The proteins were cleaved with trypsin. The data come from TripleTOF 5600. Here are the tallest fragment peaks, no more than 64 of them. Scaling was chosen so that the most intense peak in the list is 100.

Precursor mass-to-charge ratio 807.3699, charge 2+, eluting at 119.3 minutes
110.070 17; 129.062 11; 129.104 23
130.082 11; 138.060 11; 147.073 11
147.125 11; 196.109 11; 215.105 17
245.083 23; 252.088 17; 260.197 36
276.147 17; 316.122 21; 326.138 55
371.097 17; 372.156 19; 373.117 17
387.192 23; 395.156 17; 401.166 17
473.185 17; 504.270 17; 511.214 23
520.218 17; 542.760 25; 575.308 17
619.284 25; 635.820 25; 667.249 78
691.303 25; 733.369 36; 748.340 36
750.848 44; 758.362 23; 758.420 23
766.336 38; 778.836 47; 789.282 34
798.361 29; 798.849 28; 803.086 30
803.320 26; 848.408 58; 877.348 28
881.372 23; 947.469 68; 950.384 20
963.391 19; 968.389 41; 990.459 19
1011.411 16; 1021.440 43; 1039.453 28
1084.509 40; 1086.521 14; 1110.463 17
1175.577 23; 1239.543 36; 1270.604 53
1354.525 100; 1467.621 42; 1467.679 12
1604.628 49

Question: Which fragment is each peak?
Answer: 260.20 = y(2) +LK, 504.27 = y(4) +ED, 575.31 = y(5) +A, 733.37 = y(7) +SA, 848.41 = y(8) +D, 947.47 = y(9) +V, 1084.51 = y(10) +H, 542.76 = y(10)^2+, 1270.60 = y(12) +GE, 750.85 = y(14)^2+ +TE, 215.11 = b(2) +(ac)-AT, 401.17 = b(4) +EG, 766.34 = b(7) +EHV, 881.37 = b(8) +D, 968.39 = b(9) +S, 520.22 = b(10)^2+ +A, 1110.46 = b(11) +A, 1354.53 = b(13) +ED, 1467.62 = b(14) +L, 129.10 = y(1)-18, 691.30 = y(13)-18^2+, 326.14 = b(3)-18, 748.34 = b(7)-18, 950.38 = b(9)-18, 1021.44 = b(10)-18, 511.21 = b(10)-18^2+, 798.36 = parent-18^2+, 798.85 = parent-17^2+, 110.07 = Imm-H

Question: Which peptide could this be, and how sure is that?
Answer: {"(ac)-ATEGEHVDSAAEDLK": "99%"}